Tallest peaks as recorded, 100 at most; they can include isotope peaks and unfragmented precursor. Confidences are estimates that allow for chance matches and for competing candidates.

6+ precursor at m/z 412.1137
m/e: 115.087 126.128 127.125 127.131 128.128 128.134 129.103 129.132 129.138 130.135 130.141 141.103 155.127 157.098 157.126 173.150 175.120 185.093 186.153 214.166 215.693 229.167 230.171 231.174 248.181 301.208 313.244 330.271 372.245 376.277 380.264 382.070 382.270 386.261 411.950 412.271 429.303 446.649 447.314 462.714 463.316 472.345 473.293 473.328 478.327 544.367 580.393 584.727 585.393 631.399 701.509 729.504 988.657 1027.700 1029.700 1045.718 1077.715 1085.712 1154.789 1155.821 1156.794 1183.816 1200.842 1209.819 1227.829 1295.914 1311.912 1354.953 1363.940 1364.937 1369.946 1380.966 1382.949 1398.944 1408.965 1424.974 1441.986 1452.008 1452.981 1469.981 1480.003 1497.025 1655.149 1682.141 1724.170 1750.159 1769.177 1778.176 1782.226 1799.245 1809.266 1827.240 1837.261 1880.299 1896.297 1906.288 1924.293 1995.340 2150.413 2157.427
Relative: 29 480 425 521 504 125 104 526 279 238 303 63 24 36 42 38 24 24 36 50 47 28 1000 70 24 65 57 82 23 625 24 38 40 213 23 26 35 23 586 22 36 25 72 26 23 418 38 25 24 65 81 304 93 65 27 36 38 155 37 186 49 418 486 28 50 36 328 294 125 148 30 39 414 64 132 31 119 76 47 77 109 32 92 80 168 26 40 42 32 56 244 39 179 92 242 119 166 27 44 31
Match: (+229.16)-ALDLVK(+229.16)K(+229.16)LLVVDPK(+229.16)
Certainty: 0.85
Modifications: a TMT 6/10/11-plex tag on the N-terminus, a TMT 6/10/11-plex tag on K6, a TMT 6/10/11-plex tag on K7 and a TMT 6/10/11-plex tag on K14; Molecular formula: C105[13C]16H211N21[15N]4O27; Theoretical neutral mass: 2466.6324 Da; Share of listed intensity explained: 41%; Bonds covered: 7 of 13; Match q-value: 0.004; Protein's organism: Homo sapiens; Order not shown by the fragments: D3-K6, K7-L9
Fragment ions:
  376.277 y1
  473.328 y2
  1369.946 y8
  1027.700 y12^2+
  301.208 b1
  1682.141 b9
  1880.299 b11
  1995.340 b12
  2150.413 y13-17
  230.171 cleaved tag
  126.128 tag reporter
  127.125 tag reporter
  127.131 tag reporter
  128.128 tag reporter
  128.134 tag reporter
  129.132 tag reporter
  129.138 tag reporter
  130.135 tag reporter
  130.141 tag reporter
  231.174 cleaved tag isotope

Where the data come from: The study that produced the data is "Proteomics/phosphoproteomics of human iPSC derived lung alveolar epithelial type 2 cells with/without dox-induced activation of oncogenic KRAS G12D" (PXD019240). Source species: Homo sapiens. Enzyme: trypsin. Spectra were acquired on Q Exactive HF-X. Fragment m/z values are singly charged equivalents where a charge could be assigned, and as recorded otherwise.